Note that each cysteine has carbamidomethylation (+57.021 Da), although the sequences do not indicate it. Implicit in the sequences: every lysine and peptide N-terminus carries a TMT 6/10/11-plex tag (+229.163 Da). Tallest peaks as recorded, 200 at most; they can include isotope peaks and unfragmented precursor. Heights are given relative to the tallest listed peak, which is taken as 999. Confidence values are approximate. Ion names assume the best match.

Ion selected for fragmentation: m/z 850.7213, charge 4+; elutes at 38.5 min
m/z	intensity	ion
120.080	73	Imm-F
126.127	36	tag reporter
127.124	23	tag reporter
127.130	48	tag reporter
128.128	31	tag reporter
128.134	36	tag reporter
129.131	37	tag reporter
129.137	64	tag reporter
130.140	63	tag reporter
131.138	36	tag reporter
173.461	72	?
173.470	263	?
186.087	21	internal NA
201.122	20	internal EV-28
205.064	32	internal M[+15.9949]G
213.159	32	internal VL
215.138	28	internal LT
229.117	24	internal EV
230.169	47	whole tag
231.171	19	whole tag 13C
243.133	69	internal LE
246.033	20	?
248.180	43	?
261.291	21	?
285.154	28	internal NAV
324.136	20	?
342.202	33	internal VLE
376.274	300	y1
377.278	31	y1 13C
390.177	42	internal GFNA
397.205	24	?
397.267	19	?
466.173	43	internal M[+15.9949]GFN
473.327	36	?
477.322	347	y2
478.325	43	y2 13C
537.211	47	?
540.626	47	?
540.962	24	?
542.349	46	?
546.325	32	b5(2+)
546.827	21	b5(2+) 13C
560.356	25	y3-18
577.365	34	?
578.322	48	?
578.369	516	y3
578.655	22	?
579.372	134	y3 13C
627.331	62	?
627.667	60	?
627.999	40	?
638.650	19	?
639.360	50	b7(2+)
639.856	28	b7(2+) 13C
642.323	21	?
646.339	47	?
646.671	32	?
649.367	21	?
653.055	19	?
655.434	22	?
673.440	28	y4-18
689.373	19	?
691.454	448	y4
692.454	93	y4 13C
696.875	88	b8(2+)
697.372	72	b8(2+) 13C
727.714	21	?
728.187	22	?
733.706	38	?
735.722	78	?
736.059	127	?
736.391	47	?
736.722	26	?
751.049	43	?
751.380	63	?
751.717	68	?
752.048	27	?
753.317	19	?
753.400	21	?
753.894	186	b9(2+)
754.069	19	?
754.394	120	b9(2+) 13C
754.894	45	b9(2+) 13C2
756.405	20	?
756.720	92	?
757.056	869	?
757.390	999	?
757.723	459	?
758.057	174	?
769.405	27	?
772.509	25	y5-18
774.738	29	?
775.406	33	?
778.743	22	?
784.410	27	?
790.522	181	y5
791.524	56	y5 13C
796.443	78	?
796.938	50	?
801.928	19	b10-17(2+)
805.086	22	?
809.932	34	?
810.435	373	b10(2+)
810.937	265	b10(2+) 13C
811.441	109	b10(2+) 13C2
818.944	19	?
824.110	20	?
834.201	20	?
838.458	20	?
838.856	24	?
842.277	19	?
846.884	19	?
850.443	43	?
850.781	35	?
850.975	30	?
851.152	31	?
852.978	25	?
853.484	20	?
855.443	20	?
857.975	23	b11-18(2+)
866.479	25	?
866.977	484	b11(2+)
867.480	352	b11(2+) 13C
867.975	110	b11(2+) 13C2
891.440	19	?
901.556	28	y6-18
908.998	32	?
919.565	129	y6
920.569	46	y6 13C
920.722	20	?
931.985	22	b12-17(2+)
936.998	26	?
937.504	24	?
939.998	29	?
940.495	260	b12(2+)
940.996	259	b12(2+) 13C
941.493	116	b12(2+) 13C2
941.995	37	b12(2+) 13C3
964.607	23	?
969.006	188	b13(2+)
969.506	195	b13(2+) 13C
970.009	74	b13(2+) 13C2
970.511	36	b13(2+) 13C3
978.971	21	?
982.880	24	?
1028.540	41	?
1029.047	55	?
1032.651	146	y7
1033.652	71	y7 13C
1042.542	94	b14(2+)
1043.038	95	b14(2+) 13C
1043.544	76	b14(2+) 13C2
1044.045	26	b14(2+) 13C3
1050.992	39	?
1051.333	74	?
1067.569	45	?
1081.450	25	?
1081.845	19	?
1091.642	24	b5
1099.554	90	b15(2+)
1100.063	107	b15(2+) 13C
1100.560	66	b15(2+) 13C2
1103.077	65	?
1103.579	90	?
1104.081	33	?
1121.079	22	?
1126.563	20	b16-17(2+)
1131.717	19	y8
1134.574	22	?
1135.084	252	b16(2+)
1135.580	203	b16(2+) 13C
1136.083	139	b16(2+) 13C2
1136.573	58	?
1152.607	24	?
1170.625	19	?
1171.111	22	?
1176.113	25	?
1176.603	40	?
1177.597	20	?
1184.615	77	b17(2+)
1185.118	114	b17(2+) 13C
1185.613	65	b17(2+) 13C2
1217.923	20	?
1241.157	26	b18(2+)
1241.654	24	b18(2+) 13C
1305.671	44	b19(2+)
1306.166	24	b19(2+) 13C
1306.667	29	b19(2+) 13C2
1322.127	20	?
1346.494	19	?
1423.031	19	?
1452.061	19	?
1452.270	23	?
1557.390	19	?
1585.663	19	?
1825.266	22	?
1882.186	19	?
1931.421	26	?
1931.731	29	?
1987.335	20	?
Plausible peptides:
1. IFEKDADDNLLM[+15.9949]GFNAVLEVLTTK (very high)
Modifications: oxidation on M12
Molecular formula: C145[13C]12H254N31[15N]3O46S
Calculated monoisotopic mass: 3398.8616 Da
Intensity explained: 58%
Cleavages seen: 18 of 23
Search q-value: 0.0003
Protein match: Protein transport protein SEC23 (CTHT_0066370, G0SGH7)
Residues: 392-415
Neutral mass: 3398.856 Da
Order taken from the database: I1-D5, A6-D7

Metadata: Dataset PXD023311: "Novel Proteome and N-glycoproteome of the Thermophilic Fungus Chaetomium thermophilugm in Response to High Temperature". Organism(s): Thermochaetoides thermophila. Recorded for this sample: strain: CGMCC 3.17990; material: mycelium; medium: CCM medium; time: 3 days growth; temperature: 30, 50 and 55 °C mixed in one TMT set; fraction: 17. Digestion was done with trypsin. Mass spectrometer: Q Exactive Plus. Fragmentation method: HCD.